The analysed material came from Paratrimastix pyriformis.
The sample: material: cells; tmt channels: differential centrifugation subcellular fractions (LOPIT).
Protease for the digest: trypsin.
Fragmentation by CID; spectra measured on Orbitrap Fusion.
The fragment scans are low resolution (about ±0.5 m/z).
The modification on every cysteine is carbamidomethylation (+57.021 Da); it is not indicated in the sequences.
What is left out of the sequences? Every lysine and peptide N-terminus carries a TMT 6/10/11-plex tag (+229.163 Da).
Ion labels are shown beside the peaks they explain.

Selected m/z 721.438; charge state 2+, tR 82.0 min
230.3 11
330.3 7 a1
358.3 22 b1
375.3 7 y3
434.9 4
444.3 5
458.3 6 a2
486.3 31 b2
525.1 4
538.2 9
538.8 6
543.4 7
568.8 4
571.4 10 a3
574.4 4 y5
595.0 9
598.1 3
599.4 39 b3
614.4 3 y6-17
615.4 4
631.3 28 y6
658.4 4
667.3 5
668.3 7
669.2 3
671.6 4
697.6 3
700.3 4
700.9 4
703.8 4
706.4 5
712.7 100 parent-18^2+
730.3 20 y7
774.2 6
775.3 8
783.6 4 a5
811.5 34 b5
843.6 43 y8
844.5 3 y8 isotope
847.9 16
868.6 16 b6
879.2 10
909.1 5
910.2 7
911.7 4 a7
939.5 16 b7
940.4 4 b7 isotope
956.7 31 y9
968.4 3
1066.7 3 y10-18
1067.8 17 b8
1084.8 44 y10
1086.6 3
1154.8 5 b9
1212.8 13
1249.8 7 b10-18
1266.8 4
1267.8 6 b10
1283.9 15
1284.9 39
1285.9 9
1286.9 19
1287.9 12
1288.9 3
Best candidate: QQIIVGAQSLR - 99%
Intensity explained: 65%
Taxon: Paratrimastix pyriformis
Measured neutral mass: 1440.861 Da